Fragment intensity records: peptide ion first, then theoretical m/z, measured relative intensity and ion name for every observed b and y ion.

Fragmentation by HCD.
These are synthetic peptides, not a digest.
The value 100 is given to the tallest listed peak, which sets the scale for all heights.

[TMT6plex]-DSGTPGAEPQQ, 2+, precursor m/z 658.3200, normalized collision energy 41
> '147.0764','25' "y(1)"
> '275.1350','11' "y(2)"
> '345.1971','24' "b(1)"
> '372.1878','48' "y(3)"
> '432.2292','17' "b(2)"
> '489.2506','42' "b(3)"
> '590.2983','100' "b(4)"
> '744.3726','65' "b(6)"
> '815.4097','65' "b(7)"
> '944.4523','51' "b(8)"

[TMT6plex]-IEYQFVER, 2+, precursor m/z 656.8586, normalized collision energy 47
> '175.1190','98' "y(1)"
> '304.1616','11' "y(2)"
> '343.2543','42' "b(1)"
> '403.2299','6' "y(3)"
> '472.2969','100' "b(2)"
> '550.2984','7' "y(4)"
> '635.3602','50' "b(3)"
> '678.3569','5' "y(5)"
> '763.4188','41' "b(4)"
> '841.4203','10' "y(6)"
> '910.4872','2' "b(5)"
> '970.4629','5' "y(7)"

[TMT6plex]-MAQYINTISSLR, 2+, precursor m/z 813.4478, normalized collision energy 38
> '175.1190','100' "y(1)"
> '288.2030','18' "y(2)"
> '361.2107','90' "b(1)"
> '375.2350','12' "y(3)"
> '432.2478','57' "b(2)"
> '462.2671','18' "y(4)"
> '560.3064','75' "b(3)"
> '575.3511','8' "y(5)"
> '676.3988','7' "y(6)"
> '723.3697','60' "b(4)"
> '790.4418','21' "y(7)"
> '836.4538','33' "b(5)"
> '903.5258','16' "y(8)"
> '950.4967','12' "b(6)"
> '1051.5444','10' "b(7)"
> '1066.5891','18' "y(9)"
> '1194.6477','7' "y(10)"
> '1265.6848','13' "y(11)"
> '1451.7766','10' "b(11)"

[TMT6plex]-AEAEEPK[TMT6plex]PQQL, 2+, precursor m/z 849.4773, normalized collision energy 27
> '260.1605','5' "y(2)"
> '301.2073','24' "b(1)"
> '430.2499','33' "b(2)"
> '485.2718','37' "y(4)"
> '501.2870','18' "b(3)"
> '607.3451','77' "b(7)++"
> '630.3297','34' "b(4)"
> '655.8715','6' "b(8)++"
> '719.9008','44' "b(9)++"
> '759.3722','76' "b(5)"
> '783.9301','100' "b(10)++"
> '842.5297','12' "y(5)"
> '939.5825','72' "y(6)"
> '1068.6251','15' "y(7)"
> '1197.6677','8' "y(8)"
> '1213.6829','32' "b(7)"
> '1268.7048','12' "y(9)"
> '1397.7474','9' "y(10)"

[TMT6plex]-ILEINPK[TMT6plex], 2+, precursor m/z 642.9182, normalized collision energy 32
> '343.2543','63' "b(1)"
> '376.2757','14' "y(1)"
> '456.3383','33' "b(2)"
> '473.3285','100' "y(2)"
> '585.3809','61' "b(3)"
> '587.3714','44' "y(3)"
> '698.4650','39' "b(4)"
> '700.4555','35' "y(4)"
> '812.5079','61' "b(5)"
> '829.4981','31' "y(5)"
> '909.5607','2' "b(6)"
> '942.5822','64' "y(6)"

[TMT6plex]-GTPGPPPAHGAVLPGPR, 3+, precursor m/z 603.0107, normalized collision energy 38
> '175.1190','2' "y(1)"
> '272.1717','1' "y(2)"
> '287.1917','2' "b(1)"
> '388.2393','15' "b(2)"
> '426.2459','12' "y(4)"
> '452.2616','18' "y(9)++"
> '521.2876','5' "b(9)++"
> '536.3065','3' "y(11)++"
> '539.3300','6' "y(5)"
> '542.3136','100' "b(4)"
> '549.7983','10' "b(10)++"
> '584.8329','12' "y(12)++"
> '585.3169','13' "b(11)++"
> '633.3593','4' "y(13)++"
> '634.8511','5' "b(12)++"
> '638.3984','7' "y(6)"
> '639.3663','5' "b(5)"
> '691.3931','1' "b(13)++"
> '709.4355','9' "y(7)"
> '736.4191','1' "b(6)"
> '766.4570','37' "y(8)"
> '903.5159','12' "y(9)"
> '904.5090','16' "b(8)"
> '974.5530','7' "y(10)"
> '1071.6058','16' "y(11)"
> '1168.6586','9' "y(12)"